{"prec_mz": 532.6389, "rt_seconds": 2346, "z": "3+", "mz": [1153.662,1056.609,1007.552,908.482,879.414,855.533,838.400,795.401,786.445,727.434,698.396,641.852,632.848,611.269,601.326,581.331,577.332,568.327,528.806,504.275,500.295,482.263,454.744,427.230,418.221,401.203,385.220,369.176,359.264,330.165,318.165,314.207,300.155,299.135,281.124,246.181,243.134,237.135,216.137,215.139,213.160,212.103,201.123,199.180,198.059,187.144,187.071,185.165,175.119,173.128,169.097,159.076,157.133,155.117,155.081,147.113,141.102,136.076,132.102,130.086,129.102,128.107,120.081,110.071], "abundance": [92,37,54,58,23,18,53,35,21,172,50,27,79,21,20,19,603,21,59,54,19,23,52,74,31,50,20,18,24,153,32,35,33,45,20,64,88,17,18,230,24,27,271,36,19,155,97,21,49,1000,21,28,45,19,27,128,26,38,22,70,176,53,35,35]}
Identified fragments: 147.113: y1, 246.181: y2, 359.264: y3, 727.434: y7, 855.533: y8, 500.295: y10(2+), 1056.609: y11, 528.806: y11(2+), 1153.662: y12, 577.332: y12(2+), 641.852: y13(2+), 698.396: y14(2+), 201.123: b2, 314.207: b3, 129.102: y1-H2O, 130.086: y1-NH3, 568.327: y12-H2O(2+), 632.848: y13-H2O(2+), 173.128: a2, 141.102: internal PA-CO, 155.081: internal PG, 169.097: internal PA, 185.165: internal VL-CO, 212.103: internal PGG, 213.160: internal VL, 215.139: internal LE-CO, 243.134: internal LE, 299.135: internal PGGS, 369.176: internal PAAE, 427.230: internal PGGSK, 482.263: internal PAAEL, 581.331: internal PAAELV
Candidate peptides:
#1 TVLEPGGSKPAAELVK | confident
Molecular formula: C71H122N18O23; Mass error: +1.2 ppm; Explained intensity: 72%; Bond coverage: 10 of 15; Protein: Peptidase, M3 (Thimet oligopeptidase) family (MXAN_7104, Q1CWK6); Location: 610-625; Protein's organism: Myxococcus xanthus; Precursor neutral mass: 1594.895 Da; Order not fixed by the main ion series: T1-V2, G7-S8, P10-E13

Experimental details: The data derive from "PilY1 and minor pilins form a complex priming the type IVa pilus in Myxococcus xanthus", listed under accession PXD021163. The sample was taken from Myxococcus xanthus DK 1622. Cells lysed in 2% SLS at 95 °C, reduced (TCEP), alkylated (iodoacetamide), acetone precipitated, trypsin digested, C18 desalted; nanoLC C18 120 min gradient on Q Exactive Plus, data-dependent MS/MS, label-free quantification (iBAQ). Protease used: trypsin.